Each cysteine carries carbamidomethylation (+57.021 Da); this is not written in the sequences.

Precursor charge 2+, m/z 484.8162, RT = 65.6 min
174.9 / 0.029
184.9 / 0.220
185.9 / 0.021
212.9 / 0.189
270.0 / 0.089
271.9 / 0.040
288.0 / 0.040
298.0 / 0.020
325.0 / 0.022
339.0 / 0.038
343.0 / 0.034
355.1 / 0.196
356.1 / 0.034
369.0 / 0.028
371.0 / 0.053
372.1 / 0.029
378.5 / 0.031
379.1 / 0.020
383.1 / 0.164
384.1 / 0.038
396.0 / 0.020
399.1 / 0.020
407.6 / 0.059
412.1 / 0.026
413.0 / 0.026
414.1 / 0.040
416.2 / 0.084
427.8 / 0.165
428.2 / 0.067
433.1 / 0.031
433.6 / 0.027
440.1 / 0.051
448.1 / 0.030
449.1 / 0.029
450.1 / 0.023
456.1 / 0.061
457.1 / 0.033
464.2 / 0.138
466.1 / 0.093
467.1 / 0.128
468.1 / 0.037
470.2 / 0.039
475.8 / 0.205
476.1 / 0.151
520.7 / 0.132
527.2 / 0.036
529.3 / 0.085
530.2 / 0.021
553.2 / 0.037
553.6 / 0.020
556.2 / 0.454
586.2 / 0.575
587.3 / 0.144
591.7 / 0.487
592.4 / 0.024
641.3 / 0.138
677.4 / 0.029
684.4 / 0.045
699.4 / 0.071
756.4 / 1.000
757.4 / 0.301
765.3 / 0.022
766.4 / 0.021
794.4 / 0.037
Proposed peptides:
1. LVGIGLQLR (50%)
2. IVGIGLQLR (50%)
Mass alone cannot separate the I and L versions.
Marked peaks, taking the likeliest candidate:
- a2, 184.9
- b2, 212.9
- b3, 270.0
- y2, 288.0
- a4, 355.1
- b4, 383.1
- b4 13C, 384.1
- y3-NH3, 399.1
- y3, 416.2
- b5, 440.1
- precursor-H2O²⁺, 475.8
- y4, 529.3
- y4 13C, 530.2
- b6, 553.2
- y5, 586.2
- y5 13C, 587.3
- y6, 699.4
- y7, 756.4
- y7 13C, 757.4
- b8, 794.4

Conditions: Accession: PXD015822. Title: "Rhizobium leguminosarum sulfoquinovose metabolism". Taxon: Rhizobium cf. leguminosarum. Recorded for this sample: material: whole cell lysate; treatment: sulfoquinovose. Enzymatic digestion was performed using trypsin. Data were collected with CID fragmentation on LTQ Orbitrap Elite. MS2 resolution: low (0.5 m/z tolerance).